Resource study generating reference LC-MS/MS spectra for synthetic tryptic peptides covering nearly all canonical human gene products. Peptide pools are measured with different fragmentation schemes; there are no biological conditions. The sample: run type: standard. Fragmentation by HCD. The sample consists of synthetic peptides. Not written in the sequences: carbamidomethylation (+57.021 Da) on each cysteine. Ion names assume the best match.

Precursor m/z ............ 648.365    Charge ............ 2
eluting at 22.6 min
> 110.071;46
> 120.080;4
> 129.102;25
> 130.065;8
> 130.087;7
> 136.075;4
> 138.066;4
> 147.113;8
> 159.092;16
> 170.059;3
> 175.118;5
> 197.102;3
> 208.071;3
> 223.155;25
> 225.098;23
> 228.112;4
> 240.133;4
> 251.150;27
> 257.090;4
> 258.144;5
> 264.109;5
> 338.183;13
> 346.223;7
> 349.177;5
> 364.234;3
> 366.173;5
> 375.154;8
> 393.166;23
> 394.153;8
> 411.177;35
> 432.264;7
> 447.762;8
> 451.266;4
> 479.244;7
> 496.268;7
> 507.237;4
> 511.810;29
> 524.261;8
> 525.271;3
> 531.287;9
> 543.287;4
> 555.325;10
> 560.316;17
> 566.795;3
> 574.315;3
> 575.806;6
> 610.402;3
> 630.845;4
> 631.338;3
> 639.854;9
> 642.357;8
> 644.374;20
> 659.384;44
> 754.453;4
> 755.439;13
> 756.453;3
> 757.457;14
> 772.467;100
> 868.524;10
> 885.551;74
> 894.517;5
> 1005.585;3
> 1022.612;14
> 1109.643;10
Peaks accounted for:
mz,ion
110.07,imm H
129.10,y1-H2O
130.09,y1-NH3
147.11,y1
159.09,imm W
197.10,SH-CO internal
223.16,HL-CO internal
225.10,SH internal
251.15,HL internal
258.14,y2-H2O
338.18,SHL internal
364.23,HLL internal
393.17,b3-H2O
411.18,b3
451.27,SHLL internal
496.27,a4
511.81,y8++
524.26,b4
543.29,y4-NH3
555.33,y9++
560.32,y4
566.80,b9-NH3++
639.85,prec-NH3++
642.36,y5-NH3
659.38,y5
754.45,y6-H2O
755.44,y6-NH3
772.47,y6
868.52,y7-NH3
885.55,y7
1005.59,y8-NH3
1022.61,y8
1109.64,y9
Interpretation: WSHLLVQREK (99%)
Modified residues: none
Theoretical neutral mass: 1294.7146 Da
Cleavages seen: 7 of 9
Neutral mass: 1294.715 Da
Stretches of unproven order: Q7-E9